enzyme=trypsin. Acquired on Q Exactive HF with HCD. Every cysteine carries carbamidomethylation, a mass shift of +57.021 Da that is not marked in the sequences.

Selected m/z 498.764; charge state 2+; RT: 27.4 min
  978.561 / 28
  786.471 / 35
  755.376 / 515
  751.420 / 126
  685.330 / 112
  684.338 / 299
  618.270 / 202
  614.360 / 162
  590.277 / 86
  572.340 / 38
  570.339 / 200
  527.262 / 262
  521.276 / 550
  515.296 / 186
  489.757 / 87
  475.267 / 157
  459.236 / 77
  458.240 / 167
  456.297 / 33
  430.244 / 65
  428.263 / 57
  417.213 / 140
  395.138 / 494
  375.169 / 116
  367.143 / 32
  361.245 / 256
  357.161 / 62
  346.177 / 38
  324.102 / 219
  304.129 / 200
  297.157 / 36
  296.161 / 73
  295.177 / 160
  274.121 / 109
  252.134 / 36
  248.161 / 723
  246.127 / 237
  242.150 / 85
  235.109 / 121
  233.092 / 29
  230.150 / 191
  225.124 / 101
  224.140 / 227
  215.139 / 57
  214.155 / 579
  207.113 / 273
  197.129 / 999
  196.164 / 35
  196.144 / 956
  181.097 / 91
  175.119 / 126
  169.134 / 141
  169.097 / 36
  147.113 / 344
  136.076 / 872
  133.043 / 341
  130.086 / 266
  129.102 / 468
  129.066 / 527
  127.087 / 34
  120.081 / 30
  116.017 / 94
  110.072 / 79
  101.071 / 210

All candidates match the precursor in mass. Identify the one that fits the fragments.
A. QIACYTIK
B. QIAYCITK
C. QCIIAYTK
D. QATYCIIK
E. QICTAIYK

The answer is QIAYCITK, option B. The number of matched b and y ions is 5 for A, 7 for B, 2 for C, 1 for D and 3 for E.

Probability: 99%
Ion assignments: 101.071 (a(1)) | 129.102 (y(1)-H2O) | 130.086 (y(1)-NH3) | 133.043 (immonium C(cam)) | 136.076 (immonium Y) | 147.113 (y(1)) | 197.129 (internal IT-H2O) | 207.113 (internal AY-CO) | 214.155 (a(2)) | 215.139 (internal IT) | 224.140 (b(2)-H2O) | 225.124 (b(2)-NH3) | 230.150 (y(2)-H2O) | 235.109 (internal AY) | 242.150 (b(2)) | 246.127 (internal CI-CO) | 248.161 (y(2)) | 252.134 (y(4)-H2O++) | 274.121 (internal CI) | 295.177 (b(3)-H2O) | 296.161 (b(3)-NH3) | 324.102 (internal YC) | 357.161 (internal CIT-H2O) | 361.245 (y(3)) | 375.169 (internal CIT) | 395.138 (internal AYC) | 458.240 (b(4)-H2O) | 489.757 (precursor-H2O++) | 521.276 (y(4)) | 618.270 (b(5)-H2O) | 684.338 (y(5)) | 755.376 (y(6))